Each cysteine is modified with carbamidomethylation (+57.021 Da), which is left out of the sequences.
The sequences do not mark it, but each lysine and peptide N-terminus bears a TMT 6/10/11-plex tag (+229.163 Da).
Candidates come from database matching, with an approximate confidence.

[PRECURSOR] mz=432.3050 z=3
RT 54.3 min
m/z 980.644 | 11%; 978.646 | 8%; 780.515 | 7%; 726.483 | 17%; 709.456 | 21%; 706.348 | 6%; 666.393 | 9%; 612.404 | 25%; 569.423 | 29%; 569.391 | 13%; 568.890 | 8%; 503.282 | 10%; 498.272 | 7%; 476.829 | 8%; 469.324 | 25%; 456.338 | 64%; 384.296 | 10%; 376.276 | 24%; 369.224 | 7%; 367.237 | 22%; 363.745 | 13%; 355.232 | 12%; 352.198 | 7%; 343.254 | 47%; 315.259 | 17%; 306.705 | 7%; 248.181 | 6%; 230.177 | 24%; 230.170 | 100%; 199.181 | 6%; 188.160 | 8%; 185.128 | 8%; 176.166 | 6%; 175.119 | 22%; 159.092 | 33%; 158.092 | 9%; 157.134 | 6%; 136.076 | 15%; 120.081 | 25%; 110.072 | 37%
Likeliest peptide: IIIPPRK, probability 90%
Elemental formula: C56[13C]8H113N13[15N]2O12; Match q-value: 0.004; Measured neutral mass: 1293.893 Da; Residues whose order the peaks leave open: P4-R6
Assignments:
m/z 980.644 | 11% (?); 978.646 | 8% (?); 780.515 | 7% (?); 726.483 | 17% (y4); 709.456 | 21% (y4-NH3); 706.348 | 6% (?); 666.393 | 9% (?); 612.404 | 25% (y3-NH3); 569.423 | 29% (b3); 569.391 | 13% (?); 568.890 | 8% (?); 503.282 | 10% (?); 498.272 | 7% (?); 476.829 | 8% (y6++); 469.324 | 25% (?); 456.338 | 64% (b2); 384.296 | 10% (?); 376.276 | 24% (y1); 369.224 | 7% (?); 367.237 | 22% (?); 363.745 | 13% (y4++); 355.232 | 12% (y4-NH3++); 352.198 | 7% (?); 343.254 | 47% (b1); 315.259 | 17% (a1); 306.705 | 7% (y3-NH3++); 248.181 | 6% (?); 230.177 | 24% (?); 230.170 | 100% (intact tag); 199.181 | 6% (?); 188.160 | 8% (?); 185.128 | 8% (?); 176.166 | 6% (?); 175.119 | 22% (?); 159.092 | 33% (?); 158.092 | 9% (?); 157.134 | 6% (?); 136.076 | 15% (?); 120.081 | 25% (?); 110.072 | 37% (?)

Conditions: The sample derives from Homo sapiens. Experimental condition: run type: fraction series; material: cells; fraction: 8. The digestion used trypsin. Instrument = Q Exactive HF; fragmentation = HCD.